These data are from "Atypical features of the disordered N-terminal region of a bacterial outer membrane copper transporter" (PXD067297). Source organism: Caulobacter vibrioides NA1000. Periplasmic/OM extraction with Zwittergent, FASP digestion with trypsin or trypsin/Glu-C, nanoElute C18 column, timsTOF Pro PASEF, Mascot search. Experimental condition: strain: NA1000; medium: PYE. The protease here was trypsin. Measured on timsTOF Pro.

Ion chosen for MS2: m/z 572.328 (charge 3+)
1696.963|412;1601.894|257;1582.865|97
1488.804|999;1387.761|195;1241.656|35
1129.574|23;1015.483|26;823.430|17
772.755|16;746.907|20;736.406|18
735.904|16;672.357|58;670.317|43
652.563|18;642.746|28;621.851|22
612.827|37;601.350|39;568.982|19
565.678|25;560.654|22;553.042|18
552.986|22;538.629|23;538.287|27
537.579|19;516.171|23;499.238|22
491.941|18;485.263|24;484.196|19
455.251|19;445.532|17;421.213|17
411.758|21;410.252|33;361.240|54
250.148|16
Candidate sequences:
1) LLTGERPEPTFLITK (98%)
Modifications: none
Calculated mass: 1713.9665 Da
Share of listed intensity explained: 58%
Bond coverage: 7 of 14
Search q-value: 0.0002
Species: Caulobacter vibrioides
Neutral mass: 1713.962 Da
Peak identities:
* 1488.804 = y13
* 1601.894 = y14
* 1387.761 = y12
* 361.240 = y3
* 601.350 = y10²⁺
* 1241.656 = b11
* 410.252 = y7²⁺
* 736.406 = y13-H2O²⁺+i
* 735.904 = y13-H2O²⁺